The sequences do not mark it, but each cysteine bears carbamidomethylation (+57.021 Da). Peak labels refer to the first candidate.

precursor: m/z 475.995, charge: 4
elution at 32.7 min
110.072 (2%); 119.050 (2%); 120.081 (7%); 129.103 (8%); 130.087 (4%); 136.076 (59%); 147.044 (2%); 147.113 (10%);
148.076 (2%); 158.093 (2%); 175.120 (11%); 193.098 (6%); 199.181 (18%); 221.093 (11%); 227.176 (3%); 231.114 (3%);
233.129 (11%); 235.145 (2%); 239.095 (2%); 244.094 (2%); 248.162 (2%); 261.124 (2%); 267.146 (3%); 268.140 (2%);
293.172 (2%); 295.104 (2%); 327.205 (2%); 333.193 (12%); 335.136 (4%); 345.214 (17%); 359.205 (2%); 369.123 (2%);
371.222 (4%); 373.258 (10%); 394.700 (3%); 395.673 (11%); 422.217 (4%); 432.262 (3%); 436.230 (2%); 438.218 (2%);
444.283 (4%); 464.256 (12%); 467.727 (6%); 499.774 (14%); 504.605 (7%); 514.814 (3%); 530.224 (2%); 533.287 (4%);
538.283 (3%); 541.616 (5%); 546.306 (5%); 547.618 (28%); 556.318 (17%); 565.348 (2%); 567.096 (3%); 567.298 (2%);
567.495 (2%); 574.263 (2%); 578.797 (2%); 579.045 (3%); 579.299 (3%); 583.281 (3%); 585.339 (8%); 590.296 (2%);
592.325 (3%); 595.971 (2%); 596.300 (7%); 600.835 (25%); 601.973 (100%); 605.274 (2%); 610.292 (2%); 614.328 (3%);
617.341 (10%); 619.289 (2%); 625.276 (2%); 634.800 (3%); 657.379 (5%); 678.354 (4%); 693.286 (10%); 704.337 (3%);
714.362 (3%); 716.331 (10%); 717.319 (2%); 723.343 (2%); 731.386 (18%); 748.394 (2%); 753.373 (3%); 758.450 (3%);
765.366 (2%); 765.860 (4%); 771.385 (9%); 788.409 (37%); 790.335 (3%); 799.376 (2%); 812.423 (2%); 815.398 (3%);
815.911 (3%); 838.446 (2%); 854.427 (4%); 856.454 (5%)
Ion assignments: 175.120 y1 +R, 373.258 y3 +VV, 585.339 y5 +PD, 293.172 y5^2, 371.222 y6^2 +R, 464.256 y8^2 +GQ(deam), 499.774 y9^2 +A, 556.318 y10^2 +L, 678.354 y12^2 +ED, 504.605 y13^3 +R, 547.618 y14^3 +E, 601.973 y15^3 +Y, 261.124 b2 +PY, 790.335 b6, 395.673 b6^2, 158.093 y1-NH3, 233.129 a2, 530.224 ERED internal, 136.076 immonium Y
Likeliest peptide: PYEREDLAGQ(deam)RPDVVR
Conf.: high
Chemical formula: C81H129N25O28
Matched intensity: 44%
Order not fixed by the main ion series: E5-D6, G9-Q10, P12-D13

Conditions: Species: Homo sapiens. Precursors were fragmented using HCD.